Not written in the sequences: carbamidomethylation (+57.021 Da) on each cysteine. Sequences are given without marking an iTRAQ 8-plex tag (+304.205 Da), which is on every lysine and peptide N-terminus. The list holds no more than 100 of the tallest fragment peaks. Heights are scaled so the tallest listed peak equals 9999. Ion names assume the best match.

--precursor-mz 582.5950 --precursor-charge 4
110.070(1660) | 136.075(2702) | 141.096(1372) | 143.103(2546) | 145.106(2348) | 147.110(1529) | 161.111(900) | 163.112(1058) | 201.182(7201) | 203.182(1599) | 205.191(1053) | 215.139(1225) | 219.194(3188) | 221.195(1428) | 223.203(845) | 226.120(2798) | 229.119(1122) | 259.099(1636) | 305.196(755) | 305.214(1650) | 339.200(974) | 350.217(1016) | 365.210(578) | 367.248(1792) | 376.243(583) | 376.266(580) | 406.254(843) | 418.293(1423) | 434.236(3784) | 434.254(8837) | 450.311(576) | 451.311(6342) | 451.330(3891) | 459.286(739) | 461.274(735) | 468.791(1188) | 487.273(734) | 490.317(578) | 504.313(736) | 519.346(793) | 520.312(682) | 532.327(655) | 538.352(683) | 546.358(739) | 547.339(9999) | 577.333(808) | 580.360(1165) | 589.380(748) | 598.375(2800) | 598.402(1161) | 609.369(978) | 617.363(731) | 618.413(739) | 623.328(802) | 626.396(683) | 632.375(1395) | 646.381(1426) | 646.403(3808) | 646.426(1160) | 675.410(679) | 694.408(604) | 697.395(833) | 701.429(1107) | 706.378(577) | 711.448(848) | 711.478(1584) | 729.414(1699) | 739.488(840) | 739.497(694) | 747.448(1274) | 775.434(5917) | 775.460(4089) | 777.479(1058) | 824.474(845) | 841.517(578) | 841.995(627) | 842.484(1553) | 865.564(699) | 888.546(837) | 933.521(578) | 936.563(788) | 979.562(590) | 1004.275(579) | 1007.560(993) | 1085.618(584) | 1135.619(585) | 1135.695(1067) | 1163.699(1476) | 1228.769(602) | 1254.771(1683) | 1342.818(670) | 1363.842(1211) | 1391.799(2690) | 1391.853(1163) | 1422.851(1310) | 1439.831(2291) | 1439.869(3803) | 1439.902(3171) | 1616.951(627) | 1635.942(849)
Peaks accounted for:
* 451.311 = y1
* 598.375 = y2
* 711.478 = y3
* 936.563 = y5
* 468.791 = y5++
* 1342.818 = y8
* 1439.869 = y9
* 841.517 = y11++
* 434.254 = b1
* 547.339 = b2
* 646.403 = b3
* 775.460 = b4
* 888.546 = b5
* 1254.771 = b8
* 1391.853 = b9
* 1616.951 = b11
* 577.333 = b12+++
* 1422.851 = y9-NH3
* 406.254 = a1
* 519.346 = a2
* 618.413 = a3
* 747.448 = a4
* 1363.842 = a9
* 339.200 = internal-PQL
* 367.248 = internal-PLR
* 729.414 = internal-PLRHPQ
* 110.070 = imm. H
* 305.214 = intact tag
Top hit: ELVELPLRHPQLFK [99%]
PTMs: only the fixed ones
Chemical formula: C95[13C]14H179N27[15N]2O26
Bonds covered: 11 of 13
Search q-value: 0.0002
Precursor neutral mass: 2326.351 Da

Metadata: Sample organism: Arachis hypogaea. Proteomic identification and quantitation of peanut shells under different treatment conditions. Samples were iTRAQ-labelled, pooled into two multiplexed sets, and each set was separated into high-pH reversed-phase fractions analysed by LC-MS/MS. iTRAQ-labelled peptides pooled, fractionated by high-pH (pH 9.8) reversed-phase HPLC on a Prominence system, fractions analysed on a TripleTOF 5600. Experimental condition: run type: fraction series; material: shell; extract: high-pH reversed-phase peptide fraction; itraq channels: mixed treatment conditions. The peptides result from digestion with trypsin. The data come from TripleTOF 5600.